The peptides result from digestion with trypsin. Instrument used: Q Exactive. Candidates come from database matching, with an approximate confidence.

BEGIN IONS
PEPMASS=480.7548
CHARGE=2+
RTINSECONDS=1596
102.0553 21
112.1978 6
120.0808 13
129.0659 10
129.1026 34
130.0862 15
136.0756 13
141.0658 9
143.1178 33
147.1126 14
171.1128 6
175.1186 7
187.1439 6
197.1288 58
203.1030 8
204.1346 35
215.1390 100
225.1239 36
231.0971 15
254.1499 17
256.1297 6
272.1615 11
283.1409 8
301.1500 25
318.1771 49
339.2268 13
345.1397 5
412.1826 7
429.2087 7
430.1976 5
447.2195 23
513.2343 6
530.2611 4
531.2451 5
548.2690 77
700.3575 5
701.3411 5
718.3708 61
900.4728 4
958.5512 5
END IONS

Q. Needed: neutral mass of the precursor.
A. 959.495 Da, obtained as 2 × (m/z − 1.00728).

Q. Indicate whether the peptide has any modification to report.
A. Nope.

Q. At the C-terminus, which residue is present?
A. K, lysine.

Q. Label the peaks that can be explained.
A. 147.1126 y(1), 204.1346 y(2), 318.1771 y(3), 447.2195 y(4), 548.2690 y(5), 718.3708 y(7), 129.1026 y(1)-H2O, 130.0862 y(1)-NH3, 301.1500 y(3)-NH3, 429.2087 y(4)-H2O, 430.1976 y(4)-NH3, 530.2611 y(5)-H2O, 531.2451 y(5)-NH3, 700.3575 y(7)-H2O, 701.3411 y(7)-NH3, 225.1239 b(2)-H2O, 102.0553 a(1), 215.1390 a(2), 272.1615 a(3), 143.1178 int. LG-CO, 171.1128 int. LG, 203.1030 int. TE-CO, 231.0971 int. TE, 345.1397 int. TEN

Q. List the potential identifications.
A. {"ELGLTENGK": "near certain, 99%"}

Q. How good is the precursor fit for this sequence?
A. Expected m/z 480.7535; deviation +2.8 ppm.